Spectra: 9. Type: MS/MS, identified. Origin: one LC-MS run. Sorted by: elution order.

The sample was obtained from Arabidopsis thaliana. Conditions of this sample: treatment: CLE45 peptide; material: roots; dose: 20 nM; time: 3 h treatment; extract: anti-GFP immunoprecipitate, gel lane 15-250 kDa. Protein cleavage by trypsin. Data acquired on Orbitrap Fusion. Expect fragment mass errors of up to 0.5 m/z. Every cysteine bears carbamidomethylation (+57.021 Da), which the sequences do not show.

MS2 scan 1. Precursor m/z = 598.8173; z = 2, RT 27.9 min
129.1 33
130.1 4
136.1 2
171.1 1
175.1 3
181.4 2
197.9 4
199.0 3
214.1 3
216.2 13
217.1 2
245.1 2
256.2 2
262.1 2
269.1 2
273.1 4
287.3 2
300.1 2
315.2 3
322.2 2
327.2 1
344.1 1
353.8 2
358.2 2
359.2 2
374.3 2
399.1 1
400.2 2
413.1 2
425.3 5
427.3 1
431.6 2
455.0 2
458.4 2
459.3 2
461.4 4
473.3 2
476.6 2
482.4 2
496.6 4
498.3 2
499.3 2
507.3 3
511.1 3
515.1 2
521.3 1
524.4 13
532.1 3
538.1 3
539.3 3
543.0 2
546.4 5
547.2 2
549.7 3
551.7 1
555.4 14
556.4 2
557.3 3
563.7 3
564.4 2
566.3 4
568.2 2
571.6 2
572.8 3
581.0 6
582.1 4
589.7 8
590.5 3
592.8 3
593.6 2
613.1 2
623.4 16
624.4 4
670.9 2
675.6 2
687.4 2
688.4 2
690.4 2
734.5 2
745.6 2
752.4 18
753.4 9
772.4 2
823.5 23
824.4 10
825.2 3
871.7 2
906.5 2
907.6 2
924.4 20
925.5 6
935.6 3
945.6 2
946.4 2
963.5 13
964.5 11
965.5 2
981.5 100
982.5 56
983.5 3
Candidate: SKGTAEVVYSR
ID confidence: 99%
Close rivals: none close
Formula: C51H85N15O18; Monoisotopic mass: 1195.6197 Da; Precursor error: +0.3 ppm; Matched intensity: 63%; Bonds covered: 10 of 10
Peak annotations: 136.1 immonium Y, 175.1 y1, 216.2 b2, 273.1 b3, 374.3 b4, 425.3 y3, 507.3 y4-NH3, 524.4 y4, 555.4 y10++, 557.3 b6-NH3, 589.7 precursor-H2O++, 623.4 y5, 624.4 y5 M+1, 752.4 y6, 753.4 y6 M+1, 823.5 y7, 824.4 y7 M+1, 906.5 y8-H2O, 924.4 y8, 925.5 y8 M+1, 935.6 b9, 963.5 y9-H2O, 981.5 y9, 982.5 y9 M+1

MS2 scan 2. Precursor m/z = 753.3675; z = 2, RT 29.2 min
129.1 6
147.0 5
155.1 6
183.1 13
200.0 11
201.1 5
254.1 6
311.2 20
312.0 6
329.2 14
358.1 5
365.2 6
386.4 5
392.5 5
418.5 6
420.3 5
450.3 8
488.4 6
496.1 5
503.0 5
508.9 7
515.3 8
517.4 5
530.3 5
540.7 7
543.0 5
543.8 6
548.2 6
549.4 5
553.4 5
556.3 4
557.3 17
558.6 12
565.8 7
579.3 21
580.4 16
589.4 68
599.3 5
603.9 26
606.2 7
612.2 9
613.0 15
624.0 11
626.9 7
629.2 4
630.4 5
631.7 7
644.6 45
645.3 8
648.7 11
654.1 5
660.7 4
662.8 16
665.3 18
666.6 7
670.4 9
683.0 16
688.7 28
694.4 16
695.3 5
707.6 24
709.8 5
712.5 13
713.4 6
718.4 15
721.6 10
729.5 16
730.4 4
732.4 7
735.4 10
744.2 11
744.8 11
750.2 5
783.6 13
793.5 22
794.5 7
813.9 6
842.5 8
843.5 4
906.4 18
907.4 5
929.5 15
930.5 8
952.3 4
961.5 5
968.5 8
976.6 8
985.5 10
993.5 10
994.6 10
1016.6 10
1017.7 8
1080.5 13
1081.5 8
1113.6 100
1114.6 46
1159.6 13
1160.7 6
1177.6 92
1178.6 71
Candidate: EAQPSSIVDEM(+15.99)RK
ID confidence: 99%
Close rivals: none close
Formula: C61H104N18O24S; Monoisotopic mass: 1504.7192 Da; Precursor error: +0.9 ppm; Matched intensity: 38%; Bonds covered: 9 of 12; Taxon: Arabidopsis thaliana
Peak annotations: 129.1 y1-H2O, 183.1 b2-H2O, 201.1 b2, 311.2 b3-H2O, 329.2 b3, 450.3 y3, 579.3 y4, 589.4 y10++, 644.6 y11-H2O++, 694.4 y5, 713.4 b7, 744.2 precursor-H2O++, 793.5 y6, 906.4 y7, 907.4 y7 M+1, 976.6 y8-NH3, 993.5 y8, 1080.5 y9, 1081.5 y9 M+1, 1159.6 y10-H2O, 1177.6 y10, 1178.6 y10 M+1

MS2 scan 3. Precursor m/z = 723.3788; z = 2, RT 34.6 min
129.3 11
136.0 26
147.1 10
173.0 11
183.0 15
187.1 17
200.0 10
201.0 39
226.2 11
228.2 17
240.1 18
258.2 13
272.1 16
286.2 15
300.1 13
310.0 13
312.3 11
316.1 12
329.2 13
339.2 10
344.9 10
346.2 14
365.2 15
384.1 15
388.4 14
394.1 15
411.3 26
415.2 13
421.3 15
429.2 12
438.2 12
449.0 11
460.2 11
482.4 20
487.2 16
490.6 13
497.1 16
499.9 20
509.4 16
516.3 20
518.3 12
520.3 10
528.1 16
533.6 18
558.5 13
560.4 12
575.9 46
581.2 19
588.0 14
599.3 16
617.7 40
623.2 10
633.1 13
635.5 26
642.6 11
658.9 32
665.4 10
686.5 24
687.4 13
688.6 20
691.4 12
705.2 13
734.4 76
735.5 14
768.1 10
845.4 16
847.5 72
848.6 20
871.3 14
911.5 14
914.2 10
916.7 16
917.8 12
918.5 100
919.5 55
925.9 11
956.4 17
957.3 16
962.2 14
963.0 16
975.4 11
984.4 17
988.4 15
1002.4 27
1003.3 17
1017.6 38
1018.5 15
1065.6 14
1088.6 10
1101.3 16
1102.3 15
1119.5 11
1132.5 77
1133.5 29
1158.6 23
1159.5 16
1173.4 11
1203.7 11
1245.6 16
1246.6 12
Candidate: EALDVAITDENKK
ID confidence: 99%
Close rivals: none close
Formula: C61H104N16O24; Monoisotopic mass: 1444.7409 Da; Precursor error: +1.5 ppm; Matched intensity: 38%; Bonds covered: 9 of 12
Peak annotations: 147.1 y1, 173.0 a2, 201.0 b2, 258.2 y2-NH3, 286.2 a3, 411.3 b4-H2O, 429.2 b4, 509.4 y9++, 518.3 y4, 599.3 b6, 658.9 y12++, 734.4 y6, 735.5 y6 M+1, 847.5 y7, 848.6 y7 M+1, 918.5 y8, 919.5 y8 M+1, 1017.6 y9, 1018.5 y9 M+1, 1132.5 y10, 1133.5 y10 M+1, 1245.6 y11, 1246.6 y11 M+1

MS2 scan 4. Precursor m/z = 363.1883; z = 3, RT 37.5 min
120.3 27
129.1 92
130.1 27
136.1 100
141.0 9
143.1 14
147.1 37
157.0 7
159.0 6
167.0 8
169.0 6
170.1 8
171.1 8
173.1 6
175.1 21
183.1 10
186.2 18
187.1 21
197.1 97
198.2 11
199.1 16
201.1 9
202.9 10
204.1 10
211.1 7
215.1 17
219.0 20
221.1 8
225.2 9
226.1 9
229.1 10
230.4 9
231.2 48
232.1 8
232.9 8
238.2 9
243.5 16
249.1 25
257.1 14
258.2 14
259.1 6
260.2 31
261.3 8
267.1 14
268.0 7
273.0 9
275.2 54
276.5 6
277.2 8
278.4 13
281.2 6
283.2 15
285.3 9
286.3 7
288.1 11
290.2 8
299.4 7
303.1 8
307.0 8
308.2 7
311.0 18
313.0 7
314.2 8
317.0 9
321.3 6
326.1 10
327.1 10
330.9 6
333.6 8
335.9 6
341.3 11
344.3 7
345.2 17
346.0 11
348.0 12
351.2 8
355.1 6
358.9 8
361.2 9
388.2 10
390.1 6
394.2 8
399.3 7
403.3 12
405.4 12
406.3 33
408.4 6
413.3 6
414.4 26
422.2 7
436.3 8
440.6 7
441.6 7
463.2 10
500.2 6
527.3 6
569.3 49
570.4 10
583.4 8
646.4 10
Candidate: ELEFYMKK
ID confidence: 99%
Close rivals: none close
Formula: C51H78N10O14S; Monoisotopic mass: 1086.5420 Da; Precursor error: +1.0 ppm; Matched intensity: 29%; Bonds covered: 4 of 7
Peak annotations: 129.1 y1-H2O, 136.1 immonium Y, 147.1 y1, 225.2 b2-H2O, 258.2 y2-NH3, 260.2 b4++, 275.2 y2, 285.3 y4++, 406.3 y3, 569.3 y4, 570.4 y4 M+1

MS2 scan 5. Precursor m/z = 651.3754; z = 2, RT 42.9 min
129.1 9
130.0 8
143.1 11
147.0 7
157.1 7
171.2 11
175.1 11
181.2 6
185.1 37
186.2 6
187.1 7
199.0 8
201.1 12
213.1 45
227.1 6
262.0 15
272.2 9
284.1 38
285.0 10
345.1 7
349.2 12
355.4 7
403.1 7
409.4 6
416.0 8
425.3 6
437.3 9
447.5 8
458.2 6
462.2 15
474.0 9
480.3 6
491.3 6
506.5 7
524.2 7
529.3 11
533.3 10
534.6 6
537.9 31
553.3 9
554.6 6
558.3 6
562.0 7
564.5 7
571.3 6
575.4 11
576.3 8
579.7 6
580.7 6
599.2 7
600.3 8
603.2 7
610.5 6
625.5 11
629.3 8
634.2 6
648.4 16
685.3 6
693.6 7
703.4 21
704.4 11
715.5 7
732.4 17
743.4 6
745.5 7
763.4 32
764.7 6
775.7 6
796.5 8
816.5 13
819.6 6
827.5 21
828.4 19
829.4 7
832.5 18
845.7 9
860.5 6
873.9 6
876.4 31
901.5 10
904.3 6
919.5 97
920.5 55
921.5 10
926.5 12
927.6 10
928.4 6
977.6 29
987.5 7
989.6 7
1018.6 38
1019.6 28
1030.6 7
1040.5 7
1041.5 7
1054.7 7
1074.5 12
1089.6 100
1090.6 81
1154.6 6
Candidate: LVAVSEQILSSR
ID confidence: 99%
Close rivals: none close
Formula: C56H100N16O19; Monoisotopic mass: 1300.7351 Da; Precursor error: +0.9 ppm; Matched intensity: 47%; Bonds covered: 10 of 11
Peak annotations: 157.1 y1-H2O, 175.1 y1, 185.1 a2, 213.1 b2, 262.0 y2, 284.1 b3, 349.2 y3, 462.2 y4, 558.3 y5-NH3, 575.4 y5, 703.4 y6, 704.4 y6 M+1, 832.5 y7, 901.5 y8-H2O, 919.5 y8, 920.5 y8 M+1, 1018.6 y9, 1019.6 y9 M+1, 1089.6 y10, 1090.6 y10 M+1

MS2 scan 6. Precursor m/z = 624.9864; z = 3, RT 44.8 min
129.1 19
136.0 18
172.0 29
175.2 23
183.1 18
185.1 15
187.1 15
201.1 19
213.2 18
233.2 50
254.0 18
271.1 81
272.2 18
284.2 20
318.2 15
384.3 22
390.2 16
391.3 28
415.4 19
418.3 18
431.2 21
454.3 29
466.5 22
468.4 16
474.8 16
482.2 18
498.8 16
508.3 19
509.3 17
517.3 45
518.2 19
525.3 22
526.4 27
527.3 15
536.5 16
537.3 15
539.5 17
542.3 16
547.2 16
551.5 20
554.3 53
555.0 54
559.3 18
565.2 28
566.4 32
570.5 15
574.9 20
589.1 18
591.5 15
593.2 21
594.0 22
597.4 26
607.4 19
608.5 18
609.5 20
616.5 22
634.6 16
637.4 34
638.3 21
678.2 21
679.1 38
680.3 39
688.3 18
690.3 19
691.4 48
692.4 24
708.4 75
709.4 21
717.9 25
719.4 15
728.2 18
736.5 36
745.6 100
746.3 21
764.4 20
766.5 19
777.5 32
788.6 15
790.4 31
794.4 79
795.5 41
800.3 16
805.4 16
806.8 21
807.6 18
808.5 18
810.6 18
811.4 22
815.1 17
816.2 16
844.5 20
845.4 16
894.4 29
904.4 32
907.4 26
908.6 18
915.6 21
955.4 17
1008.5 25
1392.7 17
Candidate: NGVIPPDATTLNYVENR
ID confidence: 99%
Close rivals: none close
Formula: C81H129N23O28; Monoisotopic mass: 1871.9377 Da; Precursor error: -0.2 ppm; Matched intensity: 32%; Bonds covered: 12 of 16
Peak annotations: 136.0 immonium Y, 172.0 b2, 175.2 y1, 271.1 b3, 384.3 b4, 418.3 y3, 454.3 y7++, 474.8 b10-H2O++, 517.3 y4, 518.2 y4 M+1, 555.0 y9++, 597.4 b12++, 679.1 b13++, 680.3 y5, 719.4 b14-H2O++, 745.6 y13++, 764.4 b8, 794.4 y6, 795.5 y6 M+1, 907.4 y7, 908.6 y7 M+1, 1008.5 y8, 1392.7 y12

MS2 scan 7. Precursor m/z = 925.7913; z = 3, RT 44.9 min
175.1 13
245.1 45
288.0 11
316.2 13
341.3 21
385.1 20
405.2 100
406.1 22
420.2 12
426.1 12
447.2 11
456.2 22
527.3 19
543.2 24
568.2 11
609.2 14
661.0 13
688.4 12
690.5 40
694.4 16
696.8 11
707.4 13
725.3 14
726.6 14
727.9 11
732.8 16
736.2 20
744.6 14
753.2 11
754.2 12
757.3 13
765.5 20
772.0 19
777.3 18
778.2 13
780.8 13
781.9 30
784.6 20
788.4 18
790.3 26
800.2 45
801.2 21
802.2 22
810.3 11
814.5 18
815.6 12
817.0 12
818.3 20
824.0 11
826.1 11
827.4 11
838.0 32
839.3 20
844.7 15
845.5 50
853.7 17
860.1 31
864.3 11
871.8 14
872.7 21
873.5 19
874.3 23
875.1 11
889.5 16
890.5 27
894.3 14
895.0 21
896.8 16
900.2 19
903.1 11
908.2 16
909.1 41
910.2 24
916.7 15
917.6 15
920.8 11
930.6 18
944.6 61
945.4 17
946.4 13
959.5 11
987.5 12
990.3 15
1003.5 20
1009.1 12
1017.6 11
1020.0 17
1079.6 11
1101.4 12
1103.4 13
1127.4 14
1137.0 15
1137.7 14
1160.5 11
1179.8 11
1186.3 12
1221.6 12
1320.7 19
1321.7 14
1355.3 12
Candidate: KAVEIHHGWYVPDAAAAAPSEAVPM(+15.99)AA
ID confidence: 90%
Close rivals: none close
Formula: C125H187N33O37S; Monoisotopic mass: 2774.3486 Da; Precursor error: +1.2 ppm; Matched intensity: 20%; Bonds covered: 6 of 26
Peak annotations: 405.2 y4, 406.1 y4 M+1, 661.0 b11++, 838.0 b15++, 872.7 b8 or b25+++, 909.1 b17++, 944.6 b18++, 959.5 y10, 1101.4 y12, 1186.3 b23++, 1221.6 b10, 1320.7 b11, 1321.7 b11 M+1

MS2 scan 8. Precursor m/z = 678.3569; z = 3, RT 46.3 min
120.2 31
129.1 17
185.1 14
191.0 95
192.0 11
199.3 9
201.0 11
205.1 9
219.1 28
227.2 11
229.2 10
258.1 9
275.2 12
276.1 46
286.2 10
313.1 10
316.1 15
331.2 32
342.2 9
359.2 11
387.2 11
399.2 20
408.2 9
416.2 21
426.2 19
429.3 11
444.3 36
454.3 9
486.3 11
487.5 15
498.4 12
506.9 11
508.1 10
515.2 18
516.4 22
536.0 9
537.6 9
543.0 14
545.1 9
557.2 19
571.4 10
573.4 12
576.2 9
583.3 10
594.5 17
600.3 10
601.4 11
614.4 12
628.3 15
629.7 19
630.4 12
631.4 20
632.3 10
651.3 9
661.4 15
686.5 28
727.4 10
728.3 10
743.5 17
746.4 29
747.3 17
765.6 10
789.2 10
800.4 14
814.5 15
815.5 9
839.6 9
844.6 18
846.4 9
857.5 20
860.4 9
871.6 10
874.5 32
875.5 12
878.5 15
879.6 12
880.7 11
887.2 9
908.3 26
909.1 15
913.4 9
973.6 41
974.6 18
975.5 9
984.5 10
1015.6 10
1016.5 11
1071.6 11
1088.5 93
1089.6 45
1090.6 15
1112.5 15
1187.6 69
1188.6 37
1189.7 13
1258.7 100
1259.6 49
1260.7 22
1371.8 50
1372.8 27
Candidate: AFGASDIIAVDVQDDKLQK
ID confidence: 99%
Close rivals: none close
Formula: C89H145N23O31; Monoisotopic mass: 2032.0477 Da; Precursor error: +0.6 ppm; Matched intensity: 57%; Bonds covered: 13 of 18
Peak annotations: 120.2 immonium F, 129.1 y1-H2O, 191.0 a2, 219.1 b2, 275.2 y2, 276.1 b3, 416.2 b5-H2O, 487.5 y8++, 516.4 y4, 545.1 y9++, 571.4 b12-H2O++, 594.5 y10++, 614.4 y5-NH3, 631.4 y5, 632.3 y5 M+1, 686.5 y12++, 746.4 y6, 747.3 y6 M+1, 800.4 y14++, 846.4 b9, 857.5 y7-NH3, 874.5 y7, 875.5 y7 M+1, 908.3 y17++, 973.6 y8, 974.6 y8 M+1, 1071.6 y9-NH3, 1088.5 y9, 1089.6 y9 M+1, 1187.6 y10, 1188.6 y10 M+1, 1258.7 y11, 1259.6 y11 M+1, 1371.8 y12, 1372.8 y12 M+1

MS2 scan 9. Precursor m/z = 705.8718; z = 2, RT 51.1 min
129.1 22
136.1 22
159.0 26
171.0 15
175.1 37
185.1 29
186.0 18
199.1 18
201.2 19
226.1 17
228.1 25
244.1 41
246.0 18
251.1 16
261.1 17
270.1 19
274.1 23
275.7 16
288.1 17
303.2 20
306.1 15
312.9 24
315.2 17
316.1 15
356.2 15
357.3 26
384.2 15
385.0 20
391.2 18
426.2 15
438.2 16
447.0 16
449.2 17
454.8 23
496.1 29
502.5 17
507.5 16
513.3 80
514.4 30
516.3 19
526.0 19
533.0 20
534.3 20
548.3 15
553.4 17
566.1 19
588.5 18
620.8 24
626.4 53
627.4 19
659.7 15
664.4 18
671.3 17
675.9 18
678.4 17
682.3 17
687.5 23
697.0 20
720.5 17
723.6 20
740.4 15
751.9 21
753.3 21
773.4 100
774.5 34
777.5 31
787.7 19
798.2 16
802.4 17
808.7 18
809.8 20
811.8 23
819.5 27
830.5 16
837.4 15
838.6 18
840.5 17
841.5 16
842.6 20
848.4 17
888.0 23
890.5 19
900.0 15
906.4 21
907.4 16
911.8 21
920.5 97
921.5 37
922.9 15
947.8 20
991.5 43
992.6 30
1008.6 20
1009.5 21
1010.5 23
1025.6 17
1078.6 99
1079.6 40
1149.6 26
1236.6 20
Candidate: SSSASAFFLPLQR
ID confidence: 99%
Close rivals: none close
Formula: C64H99N17O19; Monoisotopic mass: 1409.7303 Da; Precursor error: -0.9 ppm; Matched intensity: 35%; Bonds covered: 8 of 12
Peak annotations: 175.1 y1 or b2, 244.1 b3-H2O, 303.2 y2, 315.2 b4-H2O, 513.3 y4, 514.4 y4 M+1, 626.4 y5, 627.4 y5 M+1, 697.0 precursor-H2O++, 773.4 y6, 774.5 y6 M+1, 920.5 y7, 921.5 y7 M+1, 991.5 y8, 992.6 y8 M+1, 1078.6 y9, 1079.6 y9 M+1, 1149.6 y10, 1236.6 b12 or y11